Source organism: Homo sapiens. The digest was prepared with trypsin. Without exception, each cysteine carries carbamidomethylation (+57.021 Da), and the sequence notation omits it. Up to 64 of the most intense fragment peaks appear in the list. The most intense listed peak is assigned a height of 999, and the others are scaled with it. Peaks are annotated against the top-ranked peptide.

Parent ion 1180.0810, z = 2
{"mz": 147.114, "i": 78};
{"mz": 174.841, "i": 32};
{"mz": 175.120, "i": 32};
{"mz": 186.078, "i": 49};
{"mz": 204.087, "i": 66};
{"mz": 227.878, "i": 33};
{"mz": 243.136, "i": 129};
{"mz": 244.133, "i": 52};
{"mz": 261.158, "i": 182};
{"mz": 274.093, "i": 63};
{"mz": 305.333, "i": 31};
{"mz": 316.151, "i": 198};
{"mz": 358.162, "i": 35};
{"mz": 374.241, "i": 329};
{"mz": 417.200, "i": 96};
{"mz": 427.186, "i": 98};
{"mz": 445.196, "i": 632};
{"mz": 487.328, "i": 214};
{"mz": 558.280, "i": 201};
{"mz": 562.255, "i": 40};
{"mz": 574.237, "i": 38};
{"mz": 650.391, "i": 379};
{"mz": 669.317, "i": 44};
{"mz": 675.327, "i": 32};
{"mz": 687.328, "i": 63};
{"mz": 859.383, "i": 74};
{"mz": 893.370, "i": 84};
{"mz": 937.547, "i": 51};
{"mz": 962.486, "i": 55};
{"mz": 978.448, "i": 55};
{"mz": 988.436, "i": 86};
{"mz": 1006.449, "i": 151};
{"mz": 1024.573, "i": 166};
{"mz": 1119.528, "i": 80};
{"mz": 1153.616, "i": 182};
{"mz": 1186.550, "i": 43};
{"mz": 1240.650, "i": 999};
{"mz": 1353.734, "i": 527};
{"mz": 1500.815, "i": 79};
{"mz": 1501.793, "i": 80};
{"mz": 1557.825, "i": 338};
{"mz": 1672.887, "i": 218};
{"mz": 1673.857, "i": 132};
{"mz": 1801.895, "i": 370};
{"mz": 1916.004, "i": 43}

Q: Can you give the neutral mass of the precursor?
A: Multiplying (m/z − 1.00728) by 2 gives a neutral mass of 2358.147 Da.

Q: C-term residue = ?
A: That is lysine (K).

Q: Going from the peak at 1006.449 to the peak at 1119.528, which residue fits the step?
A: It works out to 113.079, which fits leucine or isoleucine (L/I) (residue mass 113.084).

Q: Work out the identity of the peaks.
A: 147.11 (y1), 243.14 (internal-IE), 244.13 (y2-NH3), 261.16 (y2), 316.15 (b3), 358.16 (internal-DIE), 374.24 (y3), 417.20 (a4), 427.19 (b4-H2O), 445.20 (b4), 487.33 (y4), 558.28 (b5), 650.39 (y5), 669.32 (b6-H2O), 687.33 (b6), 937.55 (y8), 978.45 (a9), 988.44 (b9-H2O), 1006.45 (b9), 1024.57 (y9), 1119.53 (b10), 1153.62 (y10), 1240.65 (y11), 1353.73 (y12), 1500.82 (y13), 1557.83 (y14), 1801.90 (y16)

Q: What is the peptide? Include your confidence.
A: SDIEIEN(deam)GFISESSSIYILNK 0.99

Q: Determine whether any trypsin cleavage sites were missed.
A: No site was missed.

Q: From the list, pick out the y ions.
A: y1, y2, y3, y4, y5, y8, y9, y10, y11, y12, y13, y14 and y16.